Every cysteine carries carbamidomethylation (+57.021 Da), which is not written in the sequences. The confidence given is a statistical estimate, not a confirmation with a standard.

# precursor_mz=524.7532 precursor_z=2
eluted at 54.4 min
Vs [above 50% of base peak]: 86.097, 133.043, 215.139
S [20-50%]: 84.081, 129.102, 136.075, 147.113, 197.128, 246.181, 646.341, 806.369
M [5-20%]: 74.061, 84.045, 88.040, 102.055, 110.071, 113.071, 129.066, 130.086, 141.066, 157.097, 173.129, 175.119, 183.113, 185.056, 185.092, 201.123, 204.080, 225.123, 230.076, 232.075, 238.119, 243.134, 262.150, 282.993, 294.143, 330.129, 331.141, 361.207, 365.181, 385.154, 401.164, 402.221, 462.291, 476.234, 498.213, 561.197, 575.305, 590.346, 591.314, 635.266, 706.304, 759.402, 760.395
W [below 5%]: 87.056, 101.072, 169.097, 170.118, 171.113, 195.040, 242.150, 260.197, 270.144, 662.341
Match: EICAVDDVK
Conf.: 0.99
Modifications: only the fixed ones | Formula: C43H73N11O17S | Error: +1.1 ppm | Backbone bonds with an ion: 7 of 8 | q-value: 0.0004 | Measured neutral mass: 1047.492 Da | Residues the ladder does not order: E1-I2
Marked peaks: immonium E-H2O = 84.045 | immonium K-NH3 = 84.081 | immonium L/I = 86.097 | immonium D = 88.040 | a1 = 102.055 | y1-H2O = 129.102 | y1-NH3 = 130.086 | immonium C(cam) = 133.043 | y1 = 147.113 | internal AV = 171.113 | internal CA-CO = 204.080 | a2 = 215.139 | b2-H2O = 225.123 | internal CA = 232.075 | b2 = 243.134 | y2 = 246.181 | internal VDD = 330.129 | internal CAV = 331.141 | y3 = 361.207 | b3-H2O = 385.154 | internal AVDD = 401.164 | y4 = 476.234 | y5 = 575.305 | y6 = 646.341 | y7 = 806.369

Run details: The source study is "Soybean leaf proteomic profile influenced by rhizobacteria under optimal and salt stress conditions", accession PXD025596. Organism: Glycine max. Conditions of this sample: material: leaf; setting: growth chamber, vermiculite; time: 28 days after planting. Digestion: trypsin. Instrument of acquisition: Q Exactive HF.